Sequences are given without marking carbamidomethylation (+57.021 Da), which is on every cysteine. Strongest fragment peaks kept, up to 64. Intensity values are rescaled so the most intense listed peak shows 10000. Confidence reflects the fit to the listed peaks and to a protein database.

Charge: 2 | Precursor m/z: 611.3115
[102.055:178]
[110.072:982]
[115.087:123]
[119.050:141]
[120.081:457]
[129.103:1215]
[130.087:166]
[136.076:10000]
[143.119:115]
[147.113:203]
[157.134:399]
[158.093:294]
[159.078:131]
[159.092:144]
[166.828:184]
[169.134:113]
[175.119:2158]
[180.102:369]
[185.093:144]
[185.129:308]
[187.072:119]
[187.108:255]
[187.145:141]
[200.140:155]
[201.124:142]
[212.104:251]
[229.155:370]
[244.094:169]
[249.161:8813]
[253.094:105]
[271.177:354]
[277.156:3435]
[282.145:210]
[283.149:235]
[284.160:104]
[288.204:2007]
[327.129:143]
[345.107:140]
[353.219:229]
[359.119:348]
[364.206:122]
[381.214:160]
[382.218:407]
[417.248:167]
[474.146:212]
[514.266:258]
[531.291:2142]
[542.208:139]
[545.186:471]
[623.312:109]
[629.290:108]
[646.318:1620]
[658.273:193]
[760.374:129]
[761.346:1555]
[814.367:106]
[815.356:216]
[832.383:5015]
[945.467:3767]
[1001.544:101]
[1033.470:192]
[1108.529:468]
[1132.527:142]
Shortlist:
1) LYIADDNEIR: near certain, 99%
Modified residues: none
Chemical formula: C53H84N14O19
Monoisotopic mass: 1220.6037 Da
Intensity explained: 83%
Bond coverage: 9 of 9
Species: Homo sapiens
Measured neutral mass: 1220.608 Da
Residues whose order the peaks leave open: none
Annotation:
Imm-E: 102.055
Imm-Y: 136.076
IA-CO internal: 157.134
y_1-NH3: 158.093
AD-CO internal: 159.078
y_1: 175.119
IA internal: 185.129
AD internal: 187.072
NE internal: 244.094
a_2: 249.161
y_2-NH3: 271.177
b_2: 277.156
y_2: 288.204
DDN internal: 345.107
DNE internal: 359.119
y_3: 417.248
DDNE internal: 474.146
y_4-NH3: 514.266
y_4: 531.291
y_5-NH3: 629.290
y_5: 646.318
y_6: 761.346
y_7-H2O: 814.367
y_7-NH3: 815.356
y_7: 832.383
y_8: 945.467
y_9: 1108.529

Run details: The sample material stems from Homo sapiens. Sample conditions: clinical group: histologically normal; time: adult; material: B cells; extract: basic reversed-phase peptide fractionation; method: basic reversed-phase fractionation, LTQ Orbitrap Velos; fraction: 20. The technique used to fragment the peptides was HCD.